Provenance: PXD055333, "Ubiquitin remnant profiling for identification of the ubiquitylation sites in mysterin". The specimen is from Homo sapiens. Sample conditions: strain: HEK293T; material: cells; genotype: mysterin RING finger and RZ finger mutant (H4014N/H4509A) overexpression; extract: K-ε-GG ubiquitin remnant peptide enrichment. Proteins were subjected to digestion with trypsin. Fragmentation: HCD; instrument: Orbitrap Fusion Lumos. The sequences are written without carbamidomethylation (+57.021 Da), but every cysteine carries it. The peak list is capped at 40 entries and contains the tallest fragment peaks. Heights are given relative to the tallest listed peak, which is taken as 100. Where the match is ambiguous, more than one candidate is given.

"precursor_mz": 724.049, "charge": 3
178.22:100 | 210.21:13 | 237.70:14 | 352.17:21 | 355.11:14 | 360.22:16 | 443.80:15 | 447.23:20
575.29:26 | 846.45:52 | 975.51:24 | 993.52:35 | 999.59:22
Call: FGFIVIDGSGALFGTLQGNTR
Probability correct: 90%
Could also be: nothing close
PTMs: none
Elemental formula: C99H152N26O29
Bonds covered: 5 of 20
Order not fixed by the main ion series: F1-F3, I4-G10, A11-F13, G14-L16, G18-R21
Interpreted peaks: 352.17: b3; 447.23: y4; 575.29: y5; 846.45: y8; 975.51: b10-H2O; 993.52: b10